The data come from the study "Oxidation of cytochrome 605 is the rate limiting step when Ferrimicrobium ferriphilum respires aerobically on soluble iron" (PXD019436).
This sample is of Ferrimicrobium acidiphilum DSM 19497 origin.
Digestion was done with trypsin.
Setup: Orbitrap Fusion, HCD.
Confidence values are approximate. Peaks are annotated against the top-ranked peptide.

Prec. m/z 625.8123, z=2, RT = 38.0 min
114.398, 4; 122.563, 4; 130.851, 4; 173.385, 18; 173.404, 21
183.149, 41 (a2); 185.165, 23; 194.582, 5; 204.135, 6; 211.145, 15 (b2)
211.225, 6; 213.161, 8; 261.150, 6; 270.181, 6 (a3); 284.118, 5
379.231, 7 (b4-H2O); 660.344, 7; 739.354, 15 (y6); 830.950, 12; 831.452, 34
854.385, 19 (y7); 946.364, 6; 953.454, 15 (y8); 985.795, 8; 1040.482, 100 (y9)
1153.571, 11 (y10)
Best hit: PISVDFSWSGR
Estimated confidence: firm, 99%
Modifications: none | Formula: C57H83N15O17 | Calculated mass: 1249.6091 Da | Explained intensity: 56% | Bonds covered: 5 of 10 | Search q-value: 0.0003 | From protein: Uncharacterized protein (FEAC_18150, A0A0D8FT46) | Observed mass: 1249.610 Da